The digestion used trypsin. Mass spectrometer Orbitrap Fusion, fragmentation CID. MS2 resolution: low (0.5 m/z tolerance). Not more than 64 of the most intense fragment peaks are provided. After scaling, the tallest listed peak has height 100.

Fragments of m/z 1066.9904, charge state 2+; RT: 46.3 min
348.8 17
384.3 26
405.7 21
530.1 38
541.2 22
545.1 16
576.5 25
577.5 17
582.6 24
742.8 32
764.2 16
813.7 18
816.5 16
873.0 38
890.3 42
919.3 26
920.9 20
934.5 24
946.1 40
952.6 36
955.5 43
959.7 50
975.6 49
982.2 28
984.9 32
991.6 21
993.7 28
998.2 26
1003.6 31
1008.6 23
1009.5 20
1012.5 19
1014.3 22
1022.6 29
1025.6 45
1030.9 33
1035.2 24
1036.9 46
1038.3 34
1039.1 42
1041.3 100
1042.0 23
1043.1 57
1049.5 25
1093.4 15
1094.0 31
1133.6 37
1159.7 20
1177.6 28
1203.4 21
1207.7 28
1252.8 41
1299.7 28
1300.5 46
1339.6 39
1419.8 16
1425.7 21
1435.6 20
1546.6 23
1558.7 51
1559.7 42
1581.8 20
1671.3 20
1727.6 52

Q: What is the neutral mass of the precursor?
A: 2131.966 Da, from (m/z − 1.00728) × 2.

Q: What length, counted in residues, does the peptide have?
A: It has 19 residues.

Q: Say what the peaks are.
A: [(1041.3, "b9+"), (1727.6, "b15+"), (873.0, "y16++"), (1207.7, "y11+"), (576.5, "y6+"), (1425.7, "b12-NH3+"), (1435.6, "y13+")]

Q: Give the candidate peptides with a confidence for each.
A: LC[Carbamidomethyl]DGDHDIDC[Carbamidomethyl]KIDGIGAMK (confident, 98%)

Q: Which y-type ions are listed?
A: y6, y11, y13 and y16.